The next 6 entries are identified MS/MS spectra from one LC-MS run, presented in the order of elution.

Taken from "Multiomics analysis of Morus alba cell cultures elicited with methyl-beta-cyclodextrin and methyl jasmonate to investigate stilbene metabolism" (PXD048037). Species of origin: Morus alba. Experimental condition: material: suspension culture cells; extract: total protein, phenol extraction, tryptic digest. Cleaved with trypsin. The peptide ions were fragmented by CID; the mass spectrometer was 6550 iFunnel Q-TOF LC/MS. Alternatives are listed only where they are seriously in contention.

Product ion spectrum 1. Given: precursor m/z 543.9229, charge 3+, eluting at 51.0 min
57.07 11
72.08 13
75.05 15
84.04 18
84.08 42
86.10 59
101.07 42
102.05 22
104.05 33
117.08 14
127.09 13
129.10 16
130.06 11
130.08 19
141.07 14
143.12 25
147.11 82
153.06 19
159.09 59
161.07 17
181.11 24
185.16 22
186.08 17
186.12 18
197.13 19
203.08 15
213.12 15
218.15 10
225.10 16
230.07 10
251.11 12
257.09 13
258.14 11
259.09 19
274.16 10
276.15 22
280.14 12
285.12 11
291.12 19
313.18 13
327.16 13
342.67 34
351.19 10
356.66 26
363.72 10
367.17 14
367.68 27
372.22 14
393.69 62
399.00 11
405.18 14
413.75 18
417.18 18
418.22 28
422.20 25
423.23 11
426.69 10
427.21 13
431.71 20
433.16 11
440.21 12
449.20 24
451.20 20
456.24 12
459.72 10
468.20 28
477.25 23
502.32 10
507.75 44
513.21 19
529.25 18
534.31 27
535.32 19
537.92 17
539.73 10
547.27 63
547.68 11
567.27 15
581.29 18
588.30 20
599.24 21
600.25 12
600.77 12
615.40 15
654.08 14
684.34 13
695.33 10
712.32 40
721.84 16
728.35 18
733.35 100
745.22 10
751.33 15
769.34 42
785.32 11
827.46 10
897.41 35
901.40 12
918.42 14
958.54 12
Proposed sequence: GMAHAMLGQWEEAAK
Confidence: high
Runners-up: none close
Annotation:
m/z 147.11: y1
m/z 218.15: y2
m/z 418.22: y4
m/z 547.27: y5
m/z 733.35: y6
m/z 918.42: y8
m/z 459.72: y8(2+)
m/z 468.20: b5
m/z 599.24: b6
m/z 712.32: b7
m/z 356.66: b7(2+)
m/z 769.34: b8
m/z 897.41: b9
m/z 449.20: b9(2+)
m/z 129.10: y1-H2O
m/z 130.08: y1-NH3
m/z 529.25: y5-H2O
m/z 422.20: y7-H2O(2+)
m/z 901.40: y8-NH3
m/z 451.20: y8-NH3(2+)
m/z 507.75: y9-NH3(2+)
m/z 291.12: b6-H2O(2+)
m/z 751.33: b8-H2O
m/z 440.21: b9-H2O(2+)
m/z 161.07: a2
m/z 537.92: prec-H2O(3+)
m/z 186.08: GQ internal
m/z 203.08: MA internal
m/z 280.14: AHA internal
m/z 84.04: imm E-H2O
m/z 84.08: imm K-NH3
m/z 86.10: imm L/I
m/z 101.07: imm Q
m/z 102.05: imm E
m/z 104.05: imm M
m/z 159.09: imm W

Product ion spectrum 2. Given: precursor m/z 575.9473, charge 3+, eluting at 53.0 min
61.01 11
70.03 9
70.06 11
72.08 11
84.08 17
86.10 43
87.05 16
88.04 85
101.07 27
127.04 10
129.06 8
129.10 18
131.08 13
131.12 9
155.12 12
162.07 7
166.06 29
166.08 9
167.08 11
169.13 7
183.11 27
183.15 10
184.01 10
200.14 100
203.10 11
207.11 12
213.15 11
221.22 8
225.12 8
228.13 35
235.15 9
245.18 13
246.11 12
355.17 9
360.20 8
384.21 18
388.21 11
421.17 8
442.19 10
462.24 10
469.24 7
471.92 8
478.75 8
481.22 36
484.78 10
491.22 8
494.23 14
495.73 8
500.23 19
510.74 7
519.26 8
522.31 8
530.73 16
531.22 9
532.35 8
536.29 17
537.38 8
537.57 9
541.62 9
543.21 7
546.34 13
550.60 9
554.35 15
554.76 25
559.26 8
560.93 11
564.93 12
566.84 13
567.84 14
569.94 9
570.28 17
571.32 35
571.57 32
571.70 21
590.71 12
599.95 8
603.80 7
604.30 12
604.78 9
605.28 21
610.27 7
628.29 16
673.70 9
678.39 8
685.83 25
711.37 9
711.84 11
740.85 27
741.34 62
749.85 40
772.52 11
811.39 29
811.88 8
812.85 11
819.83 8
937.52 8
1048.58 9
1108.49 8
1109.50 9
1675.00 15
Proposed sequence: NLQYVFHEETFGNK
Confidence: fairly high
Runners-up: none close
Annotation:
m/z 131.08: y2(2+)
m/z 481.22: y8(2+)
m/z 1108.49: y9
m/z 554.76: y9(2+)
m/z 604.30: y10(2+)
m/z 685.83: y11(2+)
m/z 749.85: y12(2+)
m/z 228.13: b2
m/z 519.26: b4
m/z 129.10: y1-H2O
m/z 740.85: y12-H2O(2+)
m/z 741.34: y12-NH3(2+)
m/z 87.05: a1
m/z 200.14: a2
m/z 569.94: prec-H2O(3+)
m/z 570.28: prec-NH3(3+)
m/z 384.21: VFH internal
m/z 86.10: imm L/I
m/z 101.07: imm Q
m/z 1109.50: y9+i

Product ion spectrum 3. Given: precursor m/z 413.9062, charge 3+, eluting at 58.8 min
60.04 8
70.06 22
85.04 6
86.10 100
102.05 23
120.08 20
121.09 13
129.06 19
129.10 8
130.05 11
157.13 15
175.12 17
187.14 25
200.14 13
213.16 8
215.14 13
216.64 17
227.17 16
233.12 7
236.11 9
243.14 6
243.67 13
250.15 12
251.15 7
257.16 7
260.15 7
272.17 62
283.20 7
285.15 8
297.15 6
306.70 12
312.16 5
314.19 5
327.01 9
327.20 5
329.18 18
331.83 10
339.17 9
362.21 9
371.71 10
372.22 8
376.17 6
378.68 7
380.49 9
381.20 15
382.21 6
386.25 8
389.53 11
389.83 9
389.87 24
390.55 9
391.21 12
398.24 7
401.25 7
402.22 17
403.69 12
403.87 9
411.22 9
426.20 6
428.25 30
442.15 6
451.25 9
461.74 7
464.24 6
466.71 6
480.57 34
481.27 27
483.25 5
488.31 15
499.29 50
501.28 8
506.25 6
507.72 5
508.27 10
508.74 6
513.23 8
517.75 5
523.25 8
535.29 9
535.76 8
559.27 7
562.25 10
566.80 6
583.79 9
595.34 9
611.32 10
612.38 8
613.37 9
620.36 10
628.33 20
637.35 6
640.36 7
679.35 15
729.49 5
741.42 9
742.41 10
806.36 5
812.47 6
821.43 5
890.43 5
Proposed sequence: TLNVALENLPR
Confidence: high
Runners-up: none close
Annotation:
m/z 175.12: y1
m/z 272.17: y2
m/z 250.15: y4(2+)
m/z 628.33: y5
m/z 812.47: y7
m/z 215.14: b2
m/z 329.18: b3
m/z 428.25: b4
m/z 499.29: b5
m/z 612.38: b6
m/z 741.42: b7
m/z 611.32: y5-NH3
m/z 362.21: y6-H2O(2+)
m/z 312.16: b3-NH3
m/z 411.22: b4-NH3
m/z 481.27: b5-H2O
m/z 595.34: b6-NH3
m/z 187.14: a2
m/z 620.36: prec(2+)
m/z 70.06: imm P
m/z 86.10: imm L/I
m/z 102.05: imm E

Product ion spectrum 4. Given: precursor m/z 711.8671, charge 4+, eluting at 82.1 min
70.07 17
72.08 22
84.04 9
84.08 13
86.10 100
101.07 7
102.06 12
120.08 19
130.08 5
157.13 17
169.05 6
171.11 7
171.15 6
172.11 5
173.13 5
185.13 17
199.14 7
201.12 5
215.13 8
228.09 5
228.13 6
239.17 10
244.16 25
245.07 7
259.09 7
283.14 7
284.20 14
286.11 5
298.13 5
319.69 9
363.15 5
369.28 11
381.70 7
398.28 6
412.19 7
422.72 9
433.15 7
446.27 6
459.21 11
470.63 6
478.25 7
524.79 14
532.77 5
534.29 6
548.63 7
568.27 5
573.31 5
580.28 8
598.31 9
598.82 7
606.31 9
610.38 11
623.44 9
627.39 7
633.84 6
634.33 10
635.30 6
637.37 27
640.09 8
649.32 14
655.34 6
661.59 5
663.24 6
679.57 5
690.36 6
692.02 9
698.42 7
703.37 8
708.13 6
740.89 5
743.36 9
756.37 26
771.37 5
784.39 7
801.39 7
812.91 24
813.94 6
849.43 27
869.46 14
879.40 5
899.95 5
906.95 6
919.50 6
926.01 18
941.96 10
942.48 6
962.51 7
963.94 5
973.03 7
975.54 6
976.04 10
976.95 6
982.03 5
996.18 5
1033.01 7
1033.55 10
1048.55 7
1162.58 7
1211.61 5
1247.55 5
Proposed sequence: AQRPAIPGQEFAITSDEALSLEEFPK
Confidence: high
Runners-up: none close
Annotation:
m/z 244.16: y2
m/z 649.32: y5
m/z 381.70: y6(2+)
m/z 849.43: y7
m/z 962.51: y8
m/z 1033.55: y9
m/z 1162.58: y10
m/z 637.37: b6
m/z 919.50: b9
m/z 1048.55: b10
m/z 598.31: b11(2+)
m/z 633.84: b12(2+)
m/z 690.36: b13(2+)
m/z 740.89: b14(2+)
m/z 784.39: b15(2+)
m/z 941.96: b18(2+)
m/z 1033.01: b20-H2O(2+)
m/z 172.11: a2
m/z 283.14: PGQ internal
m/z 433.15: TSDE internal
m/z 70.07: imm P
m/z 84.04: imm E-H2O
m/z 84.08: imm K-NH3
m/z 86.10: imm L/I
m/z 101.07: imm Q
m/z 102.06: imm E
m/z 120.08: imm F

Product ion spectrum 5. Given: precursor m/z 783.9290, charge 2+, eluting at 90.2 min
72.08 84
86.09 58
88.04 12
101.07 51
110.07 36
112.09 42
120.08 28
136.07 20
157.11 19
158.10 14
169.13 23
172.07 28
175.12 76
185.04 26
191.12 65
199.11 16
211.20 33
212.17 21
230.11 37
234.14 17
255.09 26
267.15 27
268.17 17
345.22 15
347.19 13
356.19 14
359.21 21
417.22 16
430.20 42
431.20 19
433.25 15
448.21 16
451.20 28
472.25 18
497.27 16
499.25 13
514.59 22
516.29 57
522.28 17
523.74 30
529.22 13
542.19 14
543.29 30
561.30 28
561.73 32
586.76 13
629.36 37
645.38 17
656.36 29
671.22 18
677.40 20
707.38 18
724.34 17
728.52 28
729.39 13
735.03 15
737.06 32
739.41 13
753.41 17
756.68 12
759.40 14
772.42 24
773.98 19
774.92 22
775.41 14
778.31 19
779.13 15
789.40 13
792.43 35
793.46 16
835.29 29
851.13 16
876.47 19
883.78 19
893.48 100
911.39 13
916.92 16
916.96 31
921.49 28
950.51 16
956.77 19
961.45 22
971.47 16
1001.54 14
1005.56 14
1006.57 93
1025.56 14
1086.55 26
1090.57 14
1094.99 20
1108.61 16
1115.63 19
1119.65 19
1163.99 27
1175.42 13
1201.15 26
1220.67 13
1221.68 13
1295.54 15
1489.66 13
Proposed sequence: AFQTLLTYIGNVAR
Confidence: fairly high
Runners-up: none close
Annotation:
m/z 175.12: y1
m/z 345.22: y3
m/z 516.29: y5
m/z 629.36: y6
m/z 792.43: y7
m/z 893.48: y8
m/z 1006.57: y9
m/z 1119.65: y10
m/z 1220.67: y11
m/z 448.21: b4
m/z 561.30: b5
m/z 1108.61: b10
m/z 499.25: y5-NH3
m/z 876.47: y8-NH3
m/z 739.41: y13-H2O(2+)
m/z 430.20: b4-H2O
m/z 431.20: b4-NH3
m/z 543.29: b5-H2O
m/z 921.49: b8-NH3
m/z 1090.57: b10-H2O
m/z 191.12: a2
m/z 774.92: prec-H2O(2+)
m/z 775.41: prec-NH3(2+)
m/z 72.08: imm V
m/z 86.09: imm L/I
m/z 120.08: imm F
m/z 136.07: imm Y
m/z 1221.68: y11+i

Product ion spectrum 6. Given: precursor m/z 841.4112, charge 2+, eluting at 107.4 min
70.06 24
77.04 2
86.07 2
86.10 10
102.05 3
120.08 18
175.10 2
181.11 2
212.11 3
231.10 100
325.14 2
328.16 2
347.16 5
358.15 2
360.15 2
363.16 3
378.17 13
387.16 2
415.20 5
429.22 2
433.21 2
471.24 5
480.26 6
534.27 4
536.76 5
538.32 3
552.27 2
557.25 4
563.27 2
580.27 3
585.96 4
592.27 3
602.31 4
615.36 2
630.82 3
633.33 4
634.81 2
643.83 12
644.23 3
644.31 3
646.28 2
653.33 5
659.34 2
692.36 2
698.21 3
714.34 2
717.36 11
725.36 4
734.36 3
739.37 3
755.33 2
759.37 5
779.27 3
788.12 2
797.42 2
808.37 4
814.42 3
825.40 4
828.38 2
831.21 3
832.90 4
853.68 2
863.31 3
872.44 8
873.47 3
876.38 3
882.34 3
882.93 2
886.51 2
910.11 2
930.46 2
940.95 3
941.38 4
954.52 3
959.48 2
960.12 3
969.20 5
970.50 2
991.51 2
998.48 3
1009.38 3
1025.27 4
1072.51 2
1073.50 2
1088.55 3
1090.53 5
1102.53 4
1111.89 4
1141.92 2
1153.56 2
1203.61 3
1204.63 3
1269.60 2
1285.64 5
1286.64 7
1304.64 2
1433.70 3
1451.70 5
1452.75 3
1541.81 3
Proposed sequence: FPNSEALISMLTFPD
Confidence: high
Runners-up: none close
Annotation:
m/z 231.10: y2
m/z 378.17: y3
m/z 646.28: b6
m/z 759.37: b7
m/z 872.44: b8
m/z 959.48: b9
m/z 1090.53: b10
m/z 1203.61: b11
m/z 1304.64: b12
m/z 1451.70: b13
m/z 360.15: y3-H2O
m/z 1072.51: b10-H2O
m/z 1073.50: b10-NH3
m/z 1286.64: b12-H2O
m/z 1433.70: b13-H2O
m/z 832.90: prec-NH3(2+)
m/z 433.21: SMLT internal
m/z 70.06: imm P
m/z 86.10: imm L/I
m/z 120.08: imm F